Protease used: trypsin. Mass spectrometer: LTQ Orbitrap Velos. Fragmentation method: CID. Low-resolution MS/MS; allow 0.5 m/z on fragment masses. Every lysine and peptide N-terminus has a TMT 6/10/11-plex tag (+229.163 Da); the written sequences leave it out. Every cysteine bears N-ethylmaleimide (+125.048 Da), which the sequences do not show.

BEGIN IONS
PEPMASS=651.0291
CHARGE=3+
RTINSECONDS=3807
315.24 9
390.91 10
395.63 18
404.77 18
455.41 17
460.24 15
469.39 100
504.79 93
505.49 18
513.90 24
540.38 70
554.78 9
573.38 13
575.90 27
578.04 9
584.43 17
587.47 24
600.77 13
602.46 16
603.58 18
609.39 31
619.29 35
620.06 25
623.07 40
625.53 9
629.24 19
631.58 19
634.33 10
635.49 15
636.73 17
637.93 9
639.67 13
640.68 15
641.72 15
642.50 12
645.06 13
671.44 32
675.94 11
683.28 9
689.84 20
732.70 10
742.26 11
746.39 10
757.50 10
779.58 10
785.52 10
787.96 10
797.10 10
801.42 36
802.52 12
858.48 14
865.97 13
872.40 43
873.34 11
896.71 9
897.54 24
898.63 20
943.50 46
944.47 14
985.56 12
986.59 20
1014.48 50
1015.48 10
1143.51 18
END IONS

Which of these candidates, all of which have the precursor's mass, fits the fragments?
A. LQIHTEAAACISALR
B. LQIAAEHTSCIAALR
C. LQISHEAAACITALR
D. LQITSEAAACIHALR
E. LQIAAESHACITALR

Result: C, LQISHEAAACITALR.

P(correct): 99%
Labelled peaks: b_6++ 469.39; b_7++ 504.79; b_8++ 540.38; y_9 1014.48; y_8 943.50; y_7 872.40; y_6 801.42; b_4 671.44; b_9++ 575.90; b_10++ 689.84; y_10 1143.51; b_5++ 404.77; b_3 584.43; y_4 460.24; y_8 iso1 944.47; precursor-H2O+++ 645.06; y_5 573.38; y_6 iso1 802.52; y_7 iso1 873.34; y_9 iso1 1015.48; b_11++ 746.39; b_12++ 797.10; a_1 315.24